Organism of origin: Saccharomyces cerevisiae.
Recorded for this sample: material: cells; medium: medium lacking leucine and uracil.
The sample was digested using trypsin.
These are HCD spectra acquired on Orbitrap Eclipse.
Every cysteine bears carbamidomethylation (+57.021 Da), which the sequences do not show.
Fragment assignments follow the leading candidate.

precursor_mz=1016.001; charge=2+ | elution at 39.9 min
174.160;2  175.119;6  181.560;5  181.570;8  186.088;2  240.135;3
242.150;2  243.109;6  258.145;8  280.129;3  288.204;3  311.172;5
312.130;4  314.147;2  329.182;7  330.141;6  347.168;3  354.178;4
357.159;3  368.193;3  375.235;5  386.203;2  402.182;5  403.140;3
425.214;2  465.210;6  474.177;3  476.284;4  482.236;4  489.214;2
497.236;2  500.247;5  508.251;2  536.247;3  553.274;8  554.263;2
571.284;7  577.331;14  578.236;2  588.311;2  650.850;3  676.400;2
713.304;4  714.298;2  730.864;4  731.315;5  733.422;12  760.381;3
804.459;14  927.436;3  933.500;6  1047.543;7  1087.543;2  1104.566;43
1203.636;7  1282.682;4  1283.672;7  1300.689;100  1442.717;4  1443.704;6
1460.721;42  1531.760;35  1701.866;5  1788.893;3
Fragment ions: 175.119 y1, 288.204 y2, 375.235 y3, 476.284 y4, 577.331 y5, 676.400 y6, 733.422 y7, 804.459 y8, 933.500 y9, 1047.543 y10, 1104.566 y11, 1203.636 y12, 1300.689 y13, 650.850 y13++, 1460.721 y14, 730.864 y14++, 1531.760 y15, 1701.866 y16, 1788.893 y17, 243.109 b3, 330.141 b4, 500.247 b5, 571.284 b6, 731.315 b7, 927.436 b9, 1087.543 y11-NH3, 1282.682 y13-H2O, 1283.672 y13-NH3, 1442.717 y14-H2O, 1443.704 y14-NH3, 312.130 b4-H2O, 482.236 b5-H2O, 553.274 b6-H2O, 554.263 b6-NH3, 713.304 b7-H2O, 186.088 internal GQ, 240.135 internal SK(+42.01)-H2O, 242.150 internal K(+42.01)A, 258.145 internal SK(+42.01), 311.172 internal SK(+42.01)A-H2O, 329.182 internal SK(+42.01)A, 357.159 internal CPV, 368.193 internal PVGN, 386.203 internal QSK(+42.01), 402.182 internal K(+42.01)AC, 489.214 internal SK(+42.01)AC, 497.236 internal PVGNE
Possible peptides:
1. GGQSK(+42.01)ACPVGNEAGVTTSLR	high, 99%
Modified residues: acetylation on K5 | Molecular formula: C82H139N27O31S | Monoisotopic mass: 2029.9851 Da | Explained intensity: 89% | Cleavages seen: 17 of 19 | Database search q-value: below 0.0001 | Protein: Nuclear GTP-binding protein NUG1 (NUG1, P40010) | Measured neutral mass: 2029.987 Da